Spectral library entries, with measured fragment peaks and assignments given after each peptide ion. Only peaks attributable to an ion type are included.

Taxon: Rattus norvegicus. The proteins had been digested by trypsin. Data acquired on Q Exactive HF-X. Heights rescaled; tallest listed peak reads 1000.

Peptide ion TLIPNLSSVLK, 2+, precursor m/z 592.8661
(215.140;1000) = b2
(857.510;835) = y8
(429.260;299) = y8++
(325.190;139) = internal IPN
(760.450;131) = y7
(533.330;118) = y5
(970.590;100) = y9
(646.410;98) = y6
(412.220;88) = internal PNLS
(598.320;73) = internal PNLSSV
(446.300;68) = y4
(499.250;59) = internal PNLSS
(420.740;54) = y8-NH3++
(260.200;52) = y2
(839.490;39) = y8-H2O
(328.220;33) = b3
(359.270;25) = y3
(485.800;23) = y9++
(274.140;19) = internal SSV
(743.430;18) = y7-NH3
(256.130;17) = internal SSV-H2O
(438.270;13) = internal LIPN
Certainty: 99%

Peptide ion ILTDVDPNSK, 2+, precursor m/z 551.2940
(445.240;1000) = y4
(875.400;491) = y8
(659.340;157) = y6
(774.350;136) = y7
(560.270;111) = y5
(428.210;109) = y4-NH3
(212.100;88) = internal PN
(427.230;71) = y4-H2O
(988.490;70) = y9
(485.750;50) = y9-H2O++
(217.080;48) = internal TD
(348.190;41) = y3
(215.140;39) = internal LT
(331.160;30) = y3-NH3
(327.130;24) = internal DPN
(542.280;24) = prec-H2O++
(970.480;22) = y9-H2O
(330.170;21) = y6++
(639.340;21) = b6-H2O
(857.400;19) = y8-H2O
(316.150;18) = internal TDV
(524.310;17) = b5-H2O
(543.240;16) = y5-NH3
(328.220;16) = b3
Certainty: 99%

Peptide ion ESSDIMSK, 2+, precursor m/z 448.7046
(365.180;1000) = y3
(680.330;512) = y6
(478.270;511) = y4
(401.130;402) = b4-H2O
(593.300;333) = y5
(216.130;299) = y2-H2O
(316.150;139) = internal SDI
(347.170;119) = y3-H2O
Certainty: 99%

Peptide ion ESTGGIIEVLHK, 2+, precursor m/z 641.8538
(738.450;1000) = y6
(284.170;836) = y2
(414.160;628) = b5-H2O
(625.370;466) = y5
(965.580;395) = y9
(397.260;388) = y3
(266.160;354) = y2-H2O
(290.140;335) = a3
(496.320;313) = y4
(217.080;279) = b2
(357.140;267) = b4-H2O
(908.550;222) = y8
(527.240;188) = b6-H2O
(851.530;186) = y7
(524.810;171) = y10-H2O++
(1066.620;162) = y10
Certainty: 99%

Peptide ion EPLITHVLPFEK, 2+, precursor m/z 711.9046
(520.280;1000) = y4
(885.520;526) = b8-H2O
(772.440;505) = b7-H2O
(970.530;364) = y8
(673.370;331) = b6-H2O
(258.140;286) = y2-H2O
(633.360;283) = y5
(702.890;279) = prec-H2O++
(276.150;238) = y2
(374.170;221) = internal PFE
(338.180;190) = internal THV
(869.490;174) = y7
(423.220;171) = y3
(732.440;162) = y6
(435.250;127) = y7++
(209.090;120) = b2-H2O
(322.180;108) = b3-H2O
(536.310;106) = b5-H2O
(1083.610;101) = y9
Certainty: 99%

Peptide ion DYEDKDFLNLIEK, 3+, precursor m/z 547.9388
(251.100;1000) = a2
(258.140;218) = y2-H2O
(276.160;195) = y2
(616.370;188) = y5
(389.240;157) = y3
(341.220;98) = internal LNL
(766.290;90) = b6
(502.330;89) = y4
(991.550;86) = y8
(279.100;83) = b2
(729.450;83) = y6
(673.350;73) = y11-H2O++
(913.360;62) = b7
(876.510;59) = y7
(244.130;46) = internal DK
(488.200;40) = internal EDKD
(617.830;36) = y10++
(748.270;34) = b6-H2O
(895.340;28) = b7-H2O
Certainty: 99%